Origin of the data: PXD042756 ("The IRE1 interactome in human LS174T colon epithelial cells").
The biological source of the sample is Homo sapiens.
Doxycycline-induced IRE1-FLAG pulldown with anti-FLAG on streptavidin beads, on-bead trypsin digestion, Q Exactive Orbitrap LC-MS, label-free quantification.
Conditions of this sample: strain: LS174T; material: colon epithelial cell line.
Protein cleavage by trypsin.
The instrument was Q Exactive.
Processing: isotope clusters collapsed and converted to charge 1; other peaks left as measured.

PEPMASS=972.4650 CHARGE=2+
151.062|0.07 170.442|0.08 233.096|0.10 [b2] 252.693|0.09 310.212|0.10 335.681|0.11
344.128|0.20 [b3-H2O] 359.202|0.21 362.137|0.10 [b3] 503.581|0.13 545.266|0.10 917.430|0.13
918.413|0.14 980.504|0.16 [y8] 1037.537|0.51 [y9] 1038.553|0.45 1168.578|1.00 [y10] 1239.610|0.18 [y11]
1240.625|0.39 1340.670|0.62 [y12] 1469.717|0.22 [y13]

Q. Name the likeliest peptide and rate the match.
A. MTELETAMGMIIDVFSR
Confidence: near certain, 99%

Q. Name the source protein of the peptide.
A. Protein S100-P (S100P, P25815), residues 1 to 17.

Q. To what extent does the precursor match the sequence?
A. The theoretical m/z is 972.4674, which gives an error of -2.5 ppm.

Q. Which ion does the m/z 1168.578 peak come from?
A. The ion at m/z 1168.578 is y10, corresponding to the last 10 residues (MGMIIDVFSR), charge 1+.

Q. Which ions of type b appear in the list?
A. b2 and b3.